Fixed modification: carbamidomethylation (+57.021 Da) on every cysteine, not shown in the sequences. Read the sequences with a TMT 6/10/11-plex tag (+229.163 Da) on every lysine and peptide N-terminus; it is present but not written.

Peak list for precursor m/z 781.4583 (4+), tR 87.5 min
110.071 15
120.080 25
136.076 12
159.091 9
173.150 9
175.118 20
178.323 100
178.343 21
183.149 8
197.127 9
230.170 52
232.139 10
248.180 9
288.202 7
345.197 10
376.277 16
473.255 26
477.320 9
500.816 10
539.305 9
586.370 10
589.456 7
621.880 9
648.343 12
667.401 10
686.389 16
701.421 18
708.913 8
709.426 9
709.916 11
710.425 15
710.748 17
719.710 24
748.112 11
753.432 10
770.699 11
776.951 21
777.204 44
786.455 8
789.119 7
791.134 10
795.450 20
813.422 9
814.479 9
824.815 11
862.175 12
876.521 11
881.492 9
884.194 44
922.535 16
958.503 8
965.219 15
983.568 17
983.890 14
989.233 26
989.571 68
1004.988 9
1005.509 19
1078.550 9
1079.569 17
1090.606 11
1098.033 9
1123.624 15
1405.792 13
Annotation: 175.118 -> y1 +R, 288.202 -> y2 +L, 539.305 -> y4 +HN, 753.432 -> y6 +TL, 881.492 -> y7 +Q, 1123.624 -> y9 +EL, 876.521 -> y13^2, 1090.606 -> y17^2, 884.194 -> y19^3 +LK, 922.535 -> y20^3 +D, 473.255 -> b2 +QD, 500.816 -> b5^2 +LKG, 621.880 -> b7^2 +LE, 686.389 -> b8^2 +E, 786.455 -> b10^2 +TV, 667.401 -> b12^3 +AK, 710.425 -> b13^3 +E, 748.112 -> b14^3 +L, 862.175 -> b17^3 +QTL, 983.568 -> b20^3 +HNL, 776.951 -> prec-H2O^4, 777.204 -> prec-NH3^4, 110.071 -> imm(H), 230.170 -> whole tag
Plausible peptides: {"QDLKGLEETVAKELQTLHNLR": 0.99}
Modified residues: only the fixed ones | Formula: C129[13C]12H239N34[15N]3O41 | Explained intensity: 39% | Taxon: Homo sapiens | Measured neutral mass: 3121.804 Da

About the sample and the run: This one is from Homo sapiens. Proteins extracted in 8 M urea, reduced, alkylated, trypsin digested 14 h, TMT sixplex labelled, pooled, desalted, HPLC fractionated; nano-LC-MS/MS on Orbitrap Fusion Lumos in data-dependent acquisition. Sample conditions: material: cultured cells. Digest: trypsin. Run on Orbitrap Fusion Lumos, fragmented with HCD.